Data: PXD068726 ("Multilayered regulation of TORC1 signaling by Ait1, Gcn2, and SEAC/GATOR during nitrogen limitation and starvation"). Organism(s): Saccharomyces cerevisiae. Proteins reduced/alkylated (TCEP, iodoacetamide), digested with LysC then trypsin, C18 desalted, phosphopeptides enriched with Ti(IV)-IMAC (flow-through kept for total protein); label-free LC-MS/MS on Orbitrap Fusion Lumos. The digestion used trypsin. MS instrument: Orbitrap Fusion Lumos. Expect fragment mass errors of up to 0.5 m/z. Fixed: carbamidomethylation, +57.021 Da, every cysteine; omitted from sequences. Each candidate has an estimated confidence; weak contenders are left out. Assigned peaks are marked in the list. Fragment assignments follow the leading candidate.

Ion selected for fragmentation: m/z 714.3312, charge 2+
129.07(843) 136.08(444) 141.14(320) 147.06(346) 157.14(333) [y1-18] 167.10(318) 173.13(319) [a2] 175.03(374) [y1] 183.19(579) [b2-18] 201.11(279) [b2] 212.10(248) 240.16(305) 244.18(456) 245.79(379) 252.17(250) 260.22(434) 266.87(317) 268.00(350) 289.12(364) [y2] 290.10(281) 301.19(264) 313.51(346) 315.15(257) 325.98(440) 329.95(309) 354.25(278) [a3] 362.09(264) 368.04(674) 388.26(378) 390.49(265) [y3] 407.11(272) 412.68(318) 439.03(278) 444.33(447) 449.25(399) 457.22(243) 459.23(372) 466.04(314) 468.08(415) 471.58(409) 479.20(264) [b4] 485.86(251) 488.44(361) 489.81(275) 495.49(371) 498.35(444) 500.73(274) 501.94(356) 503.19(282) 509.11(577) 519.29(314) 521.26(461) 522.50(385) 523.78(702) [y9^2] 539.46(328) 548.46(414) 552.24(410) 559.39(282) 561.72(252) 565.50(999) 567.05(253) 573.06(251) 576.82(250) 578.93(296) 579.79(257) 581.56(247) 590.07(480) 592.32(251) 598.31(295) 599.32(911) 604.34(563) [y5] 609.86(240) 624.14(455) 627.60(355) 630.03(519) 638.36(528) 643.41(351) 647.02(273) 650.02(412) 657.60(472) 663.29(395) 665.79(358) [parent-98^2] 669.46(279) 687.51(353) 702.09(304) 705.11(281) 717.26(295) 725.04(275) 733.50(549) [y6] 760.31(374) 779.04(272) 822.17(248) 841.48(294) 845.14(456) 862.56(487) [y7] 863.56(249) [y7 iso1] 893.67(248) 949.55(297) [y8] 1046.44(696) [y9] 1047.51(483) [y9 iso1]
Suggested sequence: IST(ph)PSEETLTNR
Confidence: strong, 95%
Formula: C55H95N16O26P
Calculated mass: 1426.6341 Da
Explained intensity: 20%
Backbone bonds with an ion: 9 of 11
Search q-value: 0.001
Taxon: Saccharomyces cerevisiae